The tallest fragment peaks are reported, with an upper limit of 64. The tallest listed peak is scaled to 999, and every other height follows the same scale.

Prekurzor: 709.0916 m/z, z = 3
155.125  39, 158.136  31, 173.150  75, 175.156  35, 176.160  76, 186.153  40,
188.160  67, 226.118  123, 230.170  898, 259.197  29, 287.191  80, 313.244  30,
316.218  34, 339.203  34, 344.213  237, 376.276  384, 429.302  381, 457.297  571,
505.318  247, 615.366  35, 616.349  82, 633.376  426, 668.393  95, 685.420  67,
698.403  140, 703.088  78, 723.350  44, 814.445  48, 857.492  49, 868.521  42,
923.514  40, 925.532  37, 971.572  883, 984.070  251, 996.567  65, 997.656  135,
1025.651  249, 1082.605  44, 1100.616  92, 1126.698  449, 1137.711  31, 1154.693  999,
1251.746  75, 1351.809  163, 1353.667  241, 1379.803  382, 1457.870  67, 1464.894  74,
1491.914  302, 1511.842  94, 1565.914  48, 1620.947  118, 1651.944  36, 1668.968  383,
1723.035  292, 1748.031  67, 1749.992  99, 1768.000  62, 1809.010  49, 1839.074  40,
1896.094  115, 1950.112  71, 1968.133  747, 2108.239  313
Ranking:
#1 (+229.16)-GGLPNK(+229.16)EPQIQEK(+229.16) 0.99
Modifications: a TMT 6/10/11-plex tag on the N-terminus, a TMT 6/10/11-plex tag on K6 and a TMT 6/10/11-plex tag on K13; Calculated mass: 2124.2511 Da; Precursor mass error: +0.9 ppm; Stretches of unproven order: P4-N5
Matched peaks:
376.276	y1+
505.318	y2+
633.376	y3+
971.572	y6+
1100.616	y7+
1457.870	y8+
1668.968	y10+
1839.074	y12+
287.191	b1+
344.213	b2+
457.297	b3+
668.393	b5+
1025.651	b6+
1154.693	b7+
1251.746	b8+
1379.803	b9+
1620.947	b11+
1749.992	b12+
615.366	y3-H2O+
616.349	y3-NH3+
857.492	y5-NH3+
1082.605	y7-H2O+
1651.944	y10-NH3+
259.197	a1+
316.218	a2+
429.302	a3+
997.656	a6+
1126.698	a7+
1351.809	a9+
703.088	precursor-H2O+++
226.118	int(PQ)
339.203	int(PQI)
698.403	int(PNK(+229.16)E)
923.514	int(PNK(+229.16)EPQ)
230.170	intact tag

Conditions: The analysed material came from Staphylococcus aureus. Conditions of this sample: tmt mix: ticagrelor doses and temperatures (2D thermal proteome profiling). The protein sample was treated with trypsin for digestion. The mass spectrometer was Q Exactive.